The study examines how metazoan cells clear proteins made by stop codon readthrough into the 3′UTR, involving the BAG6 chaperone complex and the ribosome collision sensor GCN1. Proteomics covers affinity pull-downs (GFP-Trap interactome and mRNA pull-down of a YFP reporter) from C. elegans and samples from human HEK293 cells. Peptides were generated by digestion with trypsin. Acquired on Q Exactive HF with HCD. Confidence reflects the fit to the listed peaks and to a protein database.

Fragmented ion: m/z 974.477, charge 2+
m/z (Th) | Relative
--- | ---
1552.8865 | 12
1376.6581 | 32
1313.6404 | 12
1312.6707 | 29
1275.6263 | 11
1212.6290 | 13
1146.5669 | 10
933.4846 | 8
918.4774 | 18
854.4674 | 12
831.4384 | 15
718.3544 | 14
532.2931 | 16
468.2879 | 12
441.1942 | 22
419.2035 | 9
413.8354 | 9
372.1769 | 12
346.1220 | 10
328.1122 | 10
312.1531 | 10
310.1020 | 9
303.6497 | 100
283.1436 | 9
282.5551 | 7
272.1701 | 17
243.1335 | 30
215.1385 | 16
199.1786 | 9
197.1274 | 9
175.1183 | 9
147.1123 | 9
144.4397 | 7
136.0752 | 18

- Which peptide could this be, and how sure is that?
    IEESITEDLSLADLM(+15.99)PR	0.99

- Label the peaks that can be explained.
  175.1183,y1
215.1385,a2
243.1335,b2
272.1701,y2
328.1122,int(EES-H2O)
346.1220,int(EES)
372.1769,b3
419.2035,y3
441.1942,b4-H2O
532.2931,y4
718.3544,y6
831.4384,y7
854.4674,y8-CH4SO
918.4774,y8
1146.5669,y10
1275.6263,y11
1312.6707,y12-CH4SO
1376.6581,y12

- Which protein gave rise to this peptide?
  Exosome RNA helicase MTR4 (MTREX, P42285, Homo sapiens), residues 82 to 98.

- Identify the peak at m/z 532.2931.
  What appears at m/z 532.2931 is y4, namely the last 4 residues (LMPR), charge 1+.

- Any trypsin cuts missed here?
  There are none.

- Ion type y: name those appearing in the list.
  y1, y2, y3, y4, y6, y7, y8, y10, y11 and y12.